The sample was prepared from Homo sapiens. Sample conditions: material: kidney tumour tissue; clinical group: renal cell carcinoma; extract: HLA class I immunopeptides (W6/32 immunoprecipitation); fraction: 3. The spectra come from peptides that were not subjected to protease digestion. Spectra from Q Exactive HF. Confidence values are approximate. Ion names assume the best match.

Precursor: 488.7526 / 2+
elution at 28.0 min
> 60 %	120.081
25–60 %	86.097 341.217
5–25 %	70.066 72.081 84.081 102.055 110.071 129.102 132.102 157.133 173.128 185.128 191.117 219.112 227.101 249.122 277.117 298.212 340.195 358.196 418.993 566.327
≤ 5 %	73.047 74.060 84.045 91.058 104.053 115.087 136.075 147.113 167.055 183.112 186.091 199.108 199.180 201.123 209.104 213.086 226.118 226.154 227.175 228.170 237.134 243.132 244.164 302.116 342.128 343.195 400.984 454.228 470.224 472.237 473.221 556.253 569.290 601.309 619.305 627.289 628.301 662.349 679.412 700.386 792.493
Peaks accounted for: 70.07 immonium P | 72.08 immonium V | 84.05 immonium E-H2O | 84.08 immonium K-NH3 | 86.10 immonium L/I | 102.06 immonium E | 120.08 immonium F | 132.10 y1 | 199.11 internal PE-CO | 213.09 internal DP | 227.10 internal PE | 228.17 internal VK | 243.13 y2-H2O | 249.12 a2 | 277.12 b2 | 342.13 internal DPE | 343.20 internal VKD | 358.20 y3 | 470.22 internal KDPE | 472.24 internal EVKD | 473.22 y4 | 601.31 y5 | 619.31 b5 | 700.39 y6
Suggested sequence: FEVKDPEL
Assignment confidence: 98%
PTMs: none
Elemental formula: C45H69N9O15
Theoretical neutral mass: 975.4913 Da
Precursor error: -0.7 ppm
Matched intensity: 59%
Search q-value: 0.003
Protein's organism: Homo sapiens